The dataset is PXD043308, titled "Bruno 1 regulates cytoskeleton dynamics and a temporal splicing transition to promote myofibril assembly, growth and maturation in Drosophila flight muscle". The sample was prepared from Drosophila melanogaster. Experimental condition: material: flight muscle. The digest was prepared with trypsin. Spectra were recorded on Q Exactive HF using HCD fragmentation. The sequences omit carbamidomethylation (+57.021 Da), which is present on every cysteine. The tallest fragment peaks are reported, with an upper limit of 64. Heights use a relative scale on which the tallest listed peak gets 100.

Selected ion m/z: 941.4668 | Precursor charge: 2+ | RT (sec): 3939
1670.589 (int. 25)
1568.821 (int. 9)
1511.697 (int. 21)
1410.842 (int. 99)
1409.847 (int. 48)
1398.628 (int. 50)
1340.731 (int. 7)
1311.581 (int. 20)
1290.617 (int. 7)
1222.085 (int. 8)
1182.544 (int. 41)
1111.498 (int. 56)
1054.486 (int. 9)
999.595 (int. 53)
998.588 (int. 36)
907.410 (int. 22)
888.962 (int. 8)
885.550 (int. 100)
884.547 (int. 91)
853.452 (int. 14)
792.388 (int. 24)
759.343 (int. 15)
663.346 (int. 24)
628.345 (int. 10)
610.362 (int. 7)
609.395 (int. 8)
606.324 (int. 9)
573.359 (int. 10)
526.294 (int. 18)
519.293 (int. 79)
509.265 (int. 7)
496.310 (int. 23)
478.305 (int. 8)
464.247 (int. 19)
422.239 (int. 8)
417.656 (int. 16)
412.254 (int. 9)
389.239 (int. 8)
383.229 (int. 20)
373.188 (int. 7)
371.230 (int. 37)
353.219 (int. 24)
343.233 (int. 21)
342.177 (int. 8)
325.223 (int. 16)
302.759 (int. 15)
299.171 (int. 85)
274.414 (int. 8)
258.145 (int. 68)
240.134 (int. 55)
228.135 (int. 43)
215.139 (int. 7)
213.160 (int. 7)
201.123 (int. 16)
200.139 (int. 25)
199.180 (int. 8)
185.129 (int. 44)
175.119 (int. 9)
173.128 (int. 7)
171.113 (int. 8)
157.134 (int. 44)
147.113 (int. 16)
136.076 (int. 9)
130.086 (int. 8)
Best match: IGSLLSEAGFDEGSPFQK
Estimated confidence: 99%
Could also be: n/a
Measured neutral mass: 1880.919 Da
Ions assigned: 130.086 [y1-NH3+]; 147.113 [y1+]; 171.113 [b2+]; 240.134 [b3-H2O+]; 258.145 [b3+]; 343.233 [a4+]; 353.219 [b4-H2O+]; 371.230 [b4+]; 373.188 [internal PFQ]; 422.239 [y3+]; 519.293 [y4+]; 606.324 [y5+]; 663.346 [y6+]; 792.388 [y7+]; 907.410 [y8+]; 1054.486 [y9+]; 1111.498 [y10+]; 1182.544 [y11+]; 1311.581 [y12+]; 1398.628 [y13+]; 1511.697 [y14+]